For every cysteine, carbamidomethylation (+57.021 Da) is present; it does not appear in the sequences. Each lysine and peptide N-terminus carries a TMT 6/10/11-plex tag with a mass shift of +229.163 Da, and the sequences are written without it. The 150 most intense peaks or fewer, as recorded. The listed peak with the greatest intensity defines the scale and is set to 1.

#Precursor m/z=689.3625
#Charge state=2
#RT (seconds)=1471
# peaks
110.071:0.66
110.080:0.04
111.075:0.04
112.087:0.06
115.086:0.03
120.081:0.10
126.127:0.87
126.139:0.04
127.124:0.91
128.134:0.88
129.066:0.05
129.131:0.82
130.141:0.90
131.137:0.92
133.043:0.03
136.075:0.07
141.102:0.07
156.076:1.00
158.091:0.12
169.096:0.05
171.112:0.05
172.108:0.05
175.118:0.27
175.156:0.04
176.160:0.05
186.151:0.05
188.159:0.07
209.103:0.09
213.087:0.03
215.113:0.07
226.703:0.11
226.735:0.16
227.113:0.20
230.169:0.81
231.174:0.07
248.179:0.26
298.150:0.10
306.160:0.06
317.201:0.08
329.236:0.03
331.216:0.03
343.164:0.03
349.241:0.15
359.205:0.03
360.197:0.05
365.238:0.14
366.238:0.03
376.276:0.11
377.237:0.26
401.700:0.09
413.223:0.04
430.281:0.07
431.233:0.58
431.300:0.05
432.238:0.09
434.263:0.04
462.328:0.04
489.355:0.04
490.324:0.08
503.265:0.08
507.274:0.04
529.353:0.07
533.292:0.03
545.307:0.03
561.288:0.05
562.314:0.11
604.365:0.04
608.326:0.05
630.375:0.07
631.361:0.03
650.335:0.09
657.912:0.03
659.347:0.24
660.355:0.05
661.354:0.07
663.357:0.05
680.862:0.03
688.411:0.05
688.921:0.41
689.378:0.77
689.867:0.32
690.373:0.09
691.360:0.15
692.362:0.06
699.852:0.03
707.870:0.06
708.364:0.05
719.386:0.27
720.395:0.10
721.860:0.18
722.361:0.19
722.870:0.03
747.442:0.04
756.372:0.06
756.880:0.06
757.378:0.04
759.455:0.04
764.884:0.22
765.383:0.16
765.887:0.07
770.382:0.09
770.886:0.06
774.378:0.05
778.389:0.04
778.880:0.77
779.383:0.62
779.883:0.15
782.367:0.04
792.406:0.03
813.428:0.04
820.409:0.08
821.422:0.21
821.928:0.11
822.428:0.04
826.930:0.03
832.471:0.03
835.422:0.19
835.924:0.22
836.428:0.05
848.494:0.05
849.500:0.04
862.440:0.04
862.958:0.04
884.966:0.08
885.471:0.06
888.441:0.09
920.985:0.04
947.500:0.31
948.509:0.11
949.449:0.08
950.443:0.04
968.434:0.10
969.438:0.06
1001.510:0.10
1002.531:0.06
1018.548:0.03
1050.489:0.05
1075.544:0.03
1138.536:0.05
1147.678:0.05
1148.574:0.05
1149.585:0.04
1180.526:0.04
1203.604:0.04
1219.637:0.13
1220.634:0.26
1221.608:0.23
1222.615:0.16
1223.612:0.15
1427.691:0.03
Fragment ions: 175.118 (y1 +R) | 360.197 (y4 +GAG) | 431.233 (y5 +A) | 659.347 (y7 +LD) | 774.378 (y8 +D) | 1001.510 (y10 +IN) | 377.237 (b1 +F) | 490.324 (b2 +I) | 604.365 (b3 +N) | 719.386 (b4 +D) | 832.471 (b5 +L) | 947.500 (b6 +D) | 1018.548 (b7 +A) | 1075.544 (b8 +G) | 1203.604 (b10 +AG) | 158.091 (y1-NH3) | 215.113 (y2-NH3) | 343.164 (y4-NH3) | 756.372 (y8-H2O) | 349.241 (a1) | 462.328 (a2) | 680.862 (precursor-NH3(2+)) | 112.087 (imm(R-NH3)) | 120.081 (imm(F)) | 230.169 (tag ion) | 126.127 (reporter ion) | 127.124 (reporter ion) | 128.134 (reporter ion) | 129.131 (reporter ion) | 130.141 (reporter ion) | 131.137 (reporter ion) | 231.174 (tag ion M+1) | 432.238 (y5 M+1) | 660.355 (y7 M+1) | 720.395 (b4 M+1) | 757.378 (y8-H2O M+1) | 948.509 (b6 M+1)
Top hit: FINDLDAGAGR
Estimated probability: 0.90
Formula: C57[13C]4H97N16[15N]O19
Monoisotopic mass: 1376.7251 Da
Intensity explained: 43%
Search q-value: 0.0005
Observed mass: 1376.710 Da
Cleavage: one end was not made by the enzyme

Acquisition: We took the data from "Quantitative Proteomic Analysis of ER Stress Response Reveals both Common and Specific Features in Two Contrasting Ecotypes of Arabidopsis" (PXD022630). The sample was prepared from Arabidopsis thaliana. The sample: material: whole seedlings. Protein cleavage by trypsin. Mass spectrometer: Q Exactive. Fragmentation method: HCD.